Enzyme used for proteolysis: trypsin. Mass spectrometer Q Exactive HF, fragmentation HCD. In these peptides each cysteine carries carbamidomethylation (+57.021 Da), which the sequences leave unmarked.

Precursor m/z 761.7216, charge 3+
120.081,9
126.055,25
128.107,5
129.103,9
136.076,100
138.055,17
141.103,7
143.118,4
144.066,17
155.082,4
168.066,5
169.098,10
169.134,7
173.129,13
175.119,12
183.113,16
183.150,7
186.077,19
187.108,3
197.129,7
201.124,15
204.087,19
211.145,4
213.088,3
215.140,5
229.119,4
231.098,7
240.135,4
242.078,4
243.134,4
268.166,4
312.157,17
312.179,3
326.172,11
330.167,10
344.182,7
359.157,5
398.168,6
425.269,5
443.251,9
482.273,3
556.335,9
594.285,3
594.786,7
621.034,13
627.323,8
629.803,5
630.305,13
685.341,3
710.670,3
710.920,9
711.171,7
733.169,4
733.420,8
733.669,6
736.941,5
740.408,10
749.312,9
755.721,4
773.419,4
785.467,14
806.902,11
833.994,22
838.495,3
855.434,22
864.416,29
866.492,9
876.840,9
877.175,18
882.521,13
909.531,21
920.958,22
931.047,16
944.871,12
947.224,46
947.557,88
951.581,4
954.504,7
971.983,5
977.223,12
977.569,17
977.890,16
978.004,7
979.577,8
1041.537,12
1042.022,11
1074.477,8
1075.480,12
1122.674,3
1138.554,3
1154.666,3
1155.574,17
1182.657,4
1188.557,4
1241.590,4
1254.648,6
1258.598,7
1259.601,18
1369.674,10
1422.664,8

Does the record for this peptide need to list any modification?
Nope.

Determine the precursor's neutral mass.
With 1.00728 as the proton mass, (m/z − 1.00728) × 3 = 2282.143 Da.

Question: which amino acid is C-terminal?
Arginine (R)

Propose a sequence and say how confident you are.
VTELLDSGVDVNSVDLSDLHR
How sure: 99%

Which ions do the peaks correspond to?
173.129 = a2, 175.119 = y1, 183.113 = b2-H2O, 201.124 = b2, 312.157 = b3-H2O, 312.179 = y2, 326.172 = internal TEL-H2O, 330.167 = b3, 344.182 = internal TEL, 359.157 = internal DSGV, 443.251 = b4, 556.335 = b5, 627.323 = y5, 685.341 = y12++, 740.408 = y6, 755.721 = precursor-H2O+++, 806.902 = y15++, 855.434 = y7, 864.416 = y16++, 920.958 = y17++, 954.504 = y8, 1041.537 = y9, 1042.022 = y19++, 1138.554 = y10-NH3, 1155.574 = y10, 1254.648 = y11, 1369.674 = y12

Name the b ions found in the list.
b2, b3, b4 and b5.

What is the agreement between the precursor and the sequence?
The expected m/z is 761.7203, making the error +1.7 ppm.

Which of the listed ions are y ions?
y1, y2, y5, y6, y7, y8, y9, y10, y11, y12, y15, y16, y17 and y19.